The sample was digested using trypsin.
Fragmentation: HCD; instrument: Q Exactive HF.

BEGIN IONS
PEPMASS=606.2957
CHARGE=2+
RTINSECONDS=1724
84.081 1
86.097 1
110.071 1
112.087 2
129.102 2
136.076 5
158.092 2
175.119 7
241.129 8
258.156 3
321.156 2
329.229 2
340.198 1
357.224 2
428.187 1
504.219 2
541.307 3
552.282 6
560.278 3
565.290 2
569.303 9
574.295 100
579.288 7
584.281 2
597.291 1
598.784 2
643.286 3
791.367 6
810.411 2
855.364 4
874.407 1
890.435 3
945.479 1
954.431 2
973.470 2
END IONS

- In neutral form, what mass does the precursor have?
  (m/z − 1.00728) × 2 = 1210.577 Da.

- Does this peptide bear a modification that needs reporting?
  Yes, this peptide has oxidation on M6.

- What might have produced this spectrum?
  TRVPDM[+15.9949]SAYR, 0.99

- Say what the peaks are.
  175.119 y1; 643.286 y5; 855.364 y7; 428.187 y7²⁺; 954.431 y8; 258.156 b2; 357.224 b3; 569.303 b5; 874.407 b8; 158.092 y1-NH3; 321.156 y2-NH3; 579.288 y5-CH4SO; 791.367 y7-CH4SO; 890.435 y8-CH4SO; 241.129 b2-NH3; 340.198 b3-NH3; 552.282 b5-NH3; 810.411 b8-CH4SO; 973.470 b9-CH4SO; 329.229 a3; 541.307 a5; 574.295 parent-CH4SO²⁺; 597.291 parent-H2O²⁺; 112.087 R-NH3 immonium; 136.076 Y immonium

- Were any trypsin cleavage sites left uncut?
  1, C-terminal to R2.

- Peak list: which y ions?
  y1, y5, y7 and y8.

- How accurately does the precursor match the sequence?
  Theory gives m/z 606.2955; the error is then +0.3 ppm.